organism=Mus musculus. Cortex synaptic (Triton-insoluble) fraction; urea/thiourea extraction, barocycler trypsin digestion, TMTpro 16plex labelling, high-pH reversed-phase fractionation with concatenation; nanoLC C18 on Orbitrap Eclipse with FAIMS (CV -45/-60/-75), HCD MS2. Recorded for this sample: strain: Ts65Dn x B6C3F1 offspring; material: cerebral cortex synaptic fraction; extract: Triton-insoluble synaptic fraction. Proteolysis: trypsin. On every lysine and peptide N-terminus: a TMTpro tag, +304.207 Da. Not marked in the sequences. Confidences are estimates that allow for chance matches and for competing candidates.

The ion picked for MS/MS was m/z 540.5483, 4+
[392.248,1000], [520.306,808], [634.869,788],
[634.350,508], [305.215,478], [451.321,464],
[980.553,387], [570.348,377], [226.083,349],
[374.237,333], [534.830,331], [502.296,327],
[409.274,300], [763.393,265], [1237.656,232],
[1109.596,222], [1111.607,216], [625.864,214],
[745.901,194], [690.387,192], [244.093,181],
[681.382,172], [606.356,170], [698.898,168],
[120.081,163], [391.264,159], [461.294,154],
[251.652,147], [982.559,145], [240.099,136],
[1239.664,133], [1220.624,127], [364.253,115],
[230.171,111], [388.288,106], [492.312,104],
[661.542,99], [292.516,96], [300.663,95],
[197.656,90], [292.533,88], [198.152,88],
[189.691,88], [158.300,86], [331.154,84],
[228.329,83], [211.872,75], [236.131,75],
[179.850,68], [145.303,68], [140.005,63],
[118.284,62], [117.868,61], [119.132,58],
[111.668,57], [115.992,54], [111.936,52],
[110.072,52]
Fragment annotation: 120.081 F immonium | 226.083 NE-H2O internal | 244.093 NE internal | 305.215 cleaved tag | 364.253 a1 | 374.237 y4-H2O^2+ | 392.248 b1 | 451.321 y1 | 461.294 y5^2+ | 492.312 a2 | 502.296 b2-H2O | 520.306 b2 | 534.830 y6^2+ | 570.348 y7^2+ | 606.356 a3 | 625.864 y8-H2O^2+ | 634.350 b3 | 634.869 y8^2+ | 690.387 y9-NH3^2+ | 698.898 y9^2+ | 763.393 b4
Candidate: SQNEQEAFRSNLK, very high
Chemical formula: C80[13C]14H153N23[15N]4O30 | Mass error: +0.6 ppm | Intensity explained: 63% | Cleavages seen: 9 of 12 | Source protein: Homer protein homolog 1 (Homer1, Q9Z2Y3) | Order not shown by the fragments: R9-L12